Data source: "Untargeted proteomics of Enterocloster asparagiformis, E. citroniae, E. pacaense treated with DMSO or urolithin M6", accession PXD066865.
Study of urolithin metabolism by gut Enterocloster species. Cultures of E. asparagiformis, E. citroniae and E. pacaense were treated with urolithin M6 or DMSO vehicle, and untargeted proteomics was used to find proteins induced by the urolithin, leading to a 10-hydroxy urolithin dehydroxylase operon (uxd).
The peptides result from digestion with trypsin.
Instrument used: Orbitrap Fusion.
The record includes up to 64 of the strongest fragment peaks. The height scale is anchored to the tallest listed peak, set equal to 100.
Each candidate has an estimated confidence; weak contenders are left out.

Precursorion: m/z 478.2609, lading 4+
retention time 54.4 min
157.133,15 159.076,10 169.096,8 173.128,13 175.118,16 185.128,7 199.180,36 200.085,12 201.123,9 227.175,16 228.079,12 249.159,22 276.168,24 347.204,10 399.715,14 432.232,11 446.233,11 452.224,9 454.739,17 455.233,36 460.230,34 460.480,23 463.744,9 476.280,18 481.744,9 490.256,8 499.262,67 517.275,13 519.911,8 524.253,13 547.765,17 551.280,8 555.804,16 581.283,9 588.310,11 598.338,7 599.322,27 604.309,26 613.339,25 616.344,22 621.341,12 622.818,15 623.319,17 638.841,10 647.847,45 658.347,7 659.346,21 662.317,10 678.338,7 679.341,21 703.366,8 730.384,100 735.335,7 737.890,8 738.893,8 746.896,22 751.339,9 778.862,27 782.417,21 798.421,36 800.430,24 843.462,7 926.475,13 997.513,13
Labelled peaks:
  175.118 y1 +R
  276.168 y2 +T
  476.280 y4 +TV
  613.339 y5 +H
  798.421 y7 +GQ
  399.715 y7^2
  926.475 y8 +Q
  463.744 y8^2
  997.513 y9 +A
  499.262 y9^2
  555.804 y10^2 +I
  599.322 y11^2 +S
  647.847 y12^2 +P
  432.232 y12^3
  746.896 y14^2 +PT
  616.344 b6
  800.430 b8 +PS
  454.739 y8-H2O^2
  455.233 y8-NH3^2
  490.256 y9-H2O^2
  638.841 y12-H2O^2
  737.890 y14-H2O^2
  598.338 b6-H2O
  782.417 b8-H2O
  157.133 IA-CO internal
  173.128 SI-CO internal
  185.128 IA internal
  201.123 SI internal
Candidate sequences:
1) AAFKPTPSIAQGQHTVTR (confident)
Calculated monoisotopic mass: 1909.0170 Da
Error: -1.3 ppm
Cleavages seen: 11 of 17
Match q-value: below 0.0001
Neutral mass: 1909.014 Da
Stretches of unproven order: A1-K4, P5-T6, G12-Q13, T15-V16